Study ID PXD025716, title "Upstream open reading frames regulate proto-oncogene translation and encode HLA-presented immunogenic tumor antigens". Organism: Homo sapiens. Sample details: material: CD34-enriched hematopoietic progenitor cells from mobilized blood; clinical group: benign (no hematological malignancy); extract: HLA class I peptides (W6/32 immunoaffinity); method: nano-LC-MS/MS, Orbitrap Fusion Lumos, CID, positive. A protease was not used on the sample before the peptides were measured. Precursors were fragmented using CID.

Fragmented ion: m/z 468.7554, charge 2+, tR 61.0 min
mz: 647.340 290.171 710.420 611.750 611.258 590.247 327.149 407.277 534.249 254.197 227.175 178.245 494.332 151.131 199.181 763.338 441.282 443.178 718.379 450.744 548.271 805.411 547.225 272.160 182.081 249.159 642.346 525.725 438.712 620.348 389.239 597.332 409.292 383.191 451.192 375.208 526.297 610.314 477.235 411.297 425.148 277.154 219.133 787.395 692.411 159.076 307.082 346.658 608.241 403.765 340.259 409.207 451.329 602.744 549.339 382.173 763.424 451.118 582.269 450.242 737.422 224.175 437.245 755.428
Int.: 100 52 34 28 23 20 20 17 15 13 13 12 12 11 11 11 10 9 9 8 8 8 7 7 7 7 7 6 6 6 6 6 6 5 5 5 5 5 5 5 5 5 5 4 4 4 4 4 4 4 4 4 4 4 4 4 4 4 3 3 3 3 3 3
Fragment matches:
219.133  y_2
290.171  y_3
389.239  y_4
277.154  b_2
477.235  b_4
548.271  b_5
647.340  b_6
718.379  b_7
805.411  b_8
272.160  y_3-18
642.346  y_7-18
755.428  y_8-18
787.395  b_8-18
249.159  a_2
Peptide call: YIAEAVASI
Reliability: almost certain
Alternative assignments: none
Mods: none; Formula: C43H69N9O14; Calculated mass: 935.4964 Da; Mass error: -0.2 ppm; Intensity explained: 35%; Bonds covered: 6 of 8; Organism: Homo sapiens; Order taken from the database: Y1-I2, A3-E4